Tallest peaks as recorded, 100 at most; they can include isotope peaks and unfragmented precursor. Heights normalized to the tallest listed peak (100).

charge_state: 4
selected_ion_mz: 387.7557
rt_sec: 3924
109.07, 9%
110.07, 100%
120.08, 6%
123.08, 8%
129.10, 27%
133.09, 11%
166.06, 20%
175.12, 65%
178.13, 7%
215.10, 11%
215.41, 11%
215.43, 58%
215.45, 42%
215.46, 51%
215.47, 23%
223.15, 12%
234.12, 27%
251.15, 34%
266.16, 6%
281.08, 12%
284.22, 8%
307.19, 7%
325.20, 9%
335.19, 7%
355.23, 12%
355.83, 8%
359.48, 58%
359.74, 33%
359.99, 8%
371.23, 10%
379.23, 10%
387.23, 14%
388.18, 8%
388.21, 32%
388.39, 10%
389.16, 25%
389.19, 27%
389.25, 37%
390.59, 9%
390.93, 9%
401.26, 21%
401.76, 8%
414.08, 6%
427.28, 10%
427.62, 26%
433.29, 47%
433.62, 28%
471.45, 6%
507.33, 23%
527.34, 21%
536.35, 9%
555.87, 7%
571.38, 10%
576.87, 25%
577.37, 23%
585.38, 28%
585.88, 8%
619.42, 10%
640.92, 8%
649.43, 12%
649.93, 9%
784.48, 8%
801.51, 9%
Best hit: LHKVLRPFLLRR
Est. probability: 0.90
Other possibilities: none close
PTMs: none
Molecular formula: C73H126N24O13
Error: +0.0 ppm
Share of listed intensity explained: 49%
Cleavages seen: 5 of 11
Order not shown by the fragments: V4-R6, P7-R11
What each peak is: y1+ 175.12; y6+ 801.51; y6++ 401.26; y9++ 585.38; y9+++ 390.59; y10++ 649.43; y10+++ 433.29; y11++++ 359.48; b2+ 251.15; y3-NH3+ 427.28; y6-NH3+ 784.48; y8-NH3++ 527.34; y9-NH3++ 576.87; y10-NH3++ 640.92; a2+ 223.15; internal HK 266.16; immonium H 110.07; immonium F 120.08; y11++++ iso1 359.74; y11++++ iso2 359.99; y9+++ iso1 390.93; y6++ iso1 401.76; y10+++ iso1 433.62; y9-NH3++ iso1 577.37; y9++ iso1 585.88; y10++ iso1 649.93

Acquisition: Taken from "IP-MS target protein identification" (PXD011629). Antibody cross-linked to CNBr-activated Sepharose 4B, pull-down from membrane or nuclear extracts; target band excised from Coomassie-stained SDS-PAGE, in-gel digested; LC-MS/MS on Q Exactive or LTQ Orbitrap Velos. Recorded for this sample: material: SDS-PAGE gel band of immunoprecipitate; treatment: immunoprecipitation with monoclonal antibody; extract: antibody pull-down, in-gel digest. Proteins were proteolysed with trypsin. The method of fragmentation was HCD.